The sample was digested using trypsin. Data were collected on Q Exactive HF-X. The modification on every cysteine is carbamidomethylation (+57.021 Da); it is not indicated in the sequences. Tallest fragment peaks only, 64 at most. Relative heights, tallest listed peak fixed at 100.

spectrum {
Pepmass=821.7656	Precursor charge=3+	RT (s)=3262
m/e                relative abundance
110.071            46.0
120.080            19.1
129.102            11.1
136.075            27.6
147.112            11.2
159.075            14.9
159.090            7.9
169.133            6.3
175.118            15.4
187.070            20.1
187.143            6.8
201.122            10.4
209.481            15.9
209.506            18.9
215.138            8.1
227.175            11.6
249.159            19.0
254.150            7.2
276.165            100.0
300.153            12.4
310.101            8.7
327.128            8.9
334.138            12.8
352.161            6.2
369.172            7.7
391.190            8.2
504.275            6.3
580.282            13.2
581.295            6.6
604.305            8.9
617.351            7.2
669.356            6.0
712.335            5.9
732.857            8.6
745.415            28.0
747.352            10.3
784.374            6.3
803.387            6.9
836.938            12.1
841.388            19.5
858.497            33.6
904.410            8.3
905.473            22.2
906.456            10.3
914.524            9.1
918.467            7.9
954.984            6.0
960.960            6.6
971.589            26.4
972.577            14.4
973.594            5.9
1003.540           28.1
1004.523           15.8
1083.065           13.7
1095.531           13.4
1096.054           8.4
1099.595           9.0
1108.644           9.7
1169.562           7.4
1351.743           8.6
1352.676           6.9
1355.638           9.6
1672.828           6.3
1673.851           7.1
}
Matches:
  GEISAPVHSSFGWHLIQLLDTR | 0.99
Elemental formula: C112H171N31O32
Calculated mass: 2462.2706 Da
Measured neutral mass: 2462.275 Da
Fragment annotation: 110.071 = H immonium; 120.080 = F immonium; 159.075 = a2; 159.090 = W immonium; 175.118 = y1; 187.070 = b2; 201.122 = int. IS; 227.175 = int. LI; 276.165 = y2; 300.153 = b3; 369.172 = b4-H2O; 391.190 = y3; 504.275 = y4; 617.351 = y5; 745.415 = y6; 803.387 = b15^2; 836.938 = y14^2; 858.497 = y7; 905.473 = y15^2; 971.589 = y8; 1003.540 = y17^2; 1108.644 = y9; 1169.562 = b12; 1351.743 = y11; 1355.638 = b13